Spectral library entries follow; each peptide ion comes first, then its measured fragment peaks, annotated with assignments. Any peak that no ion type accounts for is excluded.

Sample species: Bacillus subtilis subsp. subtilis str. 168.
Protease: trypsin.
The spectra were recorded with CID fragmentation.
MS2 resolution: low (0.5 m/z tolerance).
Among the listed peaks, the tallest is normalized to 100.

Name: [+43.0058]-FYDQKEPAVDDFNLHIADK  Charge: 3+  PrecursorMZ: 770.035
333.20 / 25 <y3>, 446.32 / 38 <y4>
479.55 / 46 <y8^2>, 536.98 / 83 <y9^2>
583.33 / 74 <y5>, 584.27 / 35 <y5 iso1>
594.38 / 55 <y10^2>, 696.67 / 49 <y6>
707.04 / 63 <y18^3>, 750.18 / 71 <b12^2>
810.44 / 40 <y7>, 837.46 / 25 <b6-17>
854.51 / 76 <b6>, 856.65 / 100 <y15^2>
920.72 / 47 <y16^2>, 957.61 / 29 <y8>
978.33 / 83 <y17^2>, 988.74 / 48 <b16^2>
1022.52 / 54 <b8>, 1023.68 / 39 <b8 iso1>
1059.87 / 68 <y18^2>, 1072.68 / 44 <y9>
1081.81 / 69 <b18^2>, 1187.72 / 94 <y10>
1188.62 / 43 <y10 iso1>, 1236.59 / 31 <b10>
Assignment confidence: good